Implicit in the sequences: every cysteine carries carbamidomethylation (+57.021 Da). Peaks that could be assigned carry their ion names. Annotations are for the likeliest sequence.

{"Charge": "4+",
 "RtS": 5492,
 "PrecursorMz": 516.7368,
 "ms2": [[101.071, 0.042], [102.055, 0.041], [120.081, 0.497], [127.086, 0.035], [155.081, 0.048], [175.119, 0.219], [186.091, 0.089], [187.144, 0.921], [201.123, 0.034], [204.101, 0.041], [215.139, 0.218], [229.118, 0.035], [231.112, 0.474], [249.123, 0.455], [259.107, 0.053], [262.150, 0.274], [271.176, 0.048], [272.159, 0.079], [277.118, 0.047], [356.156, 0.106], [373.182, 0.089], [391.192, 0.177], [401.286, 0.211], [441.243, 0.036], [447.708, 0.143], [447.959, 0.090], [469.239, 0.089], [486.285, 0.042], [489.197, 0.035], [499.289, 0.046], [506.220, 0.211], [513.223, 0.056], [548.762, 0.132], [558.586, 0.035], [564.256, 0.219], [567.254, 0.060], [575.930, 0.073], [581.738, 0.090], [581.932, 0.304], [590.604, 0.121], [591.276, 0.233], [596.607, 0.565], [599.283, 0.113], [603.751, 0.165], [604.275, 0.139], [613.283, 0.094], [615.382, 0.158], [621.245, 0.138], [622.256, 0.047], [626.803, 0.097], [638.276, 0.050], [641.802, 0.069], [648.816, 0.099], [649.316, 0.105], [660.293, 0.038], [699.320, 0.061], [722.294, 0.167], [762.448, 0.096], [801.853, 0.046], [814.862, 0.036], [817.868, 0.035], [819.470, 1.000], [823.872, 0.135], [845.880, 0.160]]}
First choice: no reliable match

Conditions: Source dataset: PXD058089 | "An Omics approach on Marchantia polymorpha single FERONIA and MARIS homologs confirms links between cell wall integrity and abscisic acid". The biological material was derived from Marchantia polymorpha. Sample conditions: run type: fraction series; material: thallus with rhizoids; pooled conditions: Tak-1, Tak-2, Mpfer-1, Mpmri-1; extract: strong cation exchange fractionation; fraction: SCX fraction 7. The peptides come from proteins digested with trypsin. Mass spectrometer Q Exactive Plus, fragmentation HCD.